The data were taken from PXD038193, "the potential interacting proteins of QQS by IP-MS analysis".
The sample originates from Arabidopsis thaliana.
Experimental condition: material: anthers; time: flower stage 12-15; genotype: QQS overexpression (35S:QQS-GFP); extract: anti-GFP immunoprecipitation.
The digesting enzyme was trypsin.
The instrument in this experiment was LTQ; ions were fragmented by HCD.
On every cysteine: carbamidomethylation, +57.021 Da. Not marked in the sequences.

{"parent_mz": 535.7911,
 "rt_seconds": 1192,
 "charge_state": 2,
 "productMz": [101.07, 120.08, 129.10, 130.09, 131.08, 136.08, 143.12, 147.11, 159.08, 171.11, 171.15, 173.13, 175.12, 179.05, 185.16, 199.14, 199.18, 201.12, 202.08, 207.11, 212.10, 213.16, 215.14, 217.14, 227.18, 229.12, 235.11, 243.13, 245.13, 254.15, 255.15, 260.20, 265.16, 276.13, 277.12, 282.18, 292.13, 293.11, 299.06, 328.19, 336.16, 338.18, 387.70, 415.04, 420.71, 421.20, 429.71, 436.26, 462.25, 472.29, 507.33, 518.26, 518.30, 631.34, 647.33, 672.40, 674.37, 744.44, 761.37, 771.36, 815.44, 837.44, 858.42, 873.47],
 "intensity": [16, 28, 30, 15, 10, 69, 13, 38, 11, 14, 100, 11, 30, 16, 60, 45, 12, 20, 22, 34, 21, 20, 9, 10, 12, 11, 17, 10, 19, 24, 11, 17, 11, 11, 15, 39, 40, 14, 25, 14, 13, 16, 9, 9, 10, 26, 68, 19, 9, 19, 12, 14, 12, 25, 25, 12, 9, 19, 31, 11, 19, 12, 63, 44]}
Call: VLPNGQTWR [very strong]
Molecular formula: C48H75N15O13; Share of listed intensity explained: 25%; Backbone bonds with an ion: 5 of 8; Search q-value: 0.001; Observed mass: 1069.568 Da
Fragment matches: y7++ = 429.71, y7 = 858.42, a2 = 185.16, y6 = 761.37, y1 = 175.12, y7-NH3++ = 421.20, y5 = 647.33, b2 = 213.16, immonium Q = 101.07, y7-H2O++ = 420.71, y3 = 462.25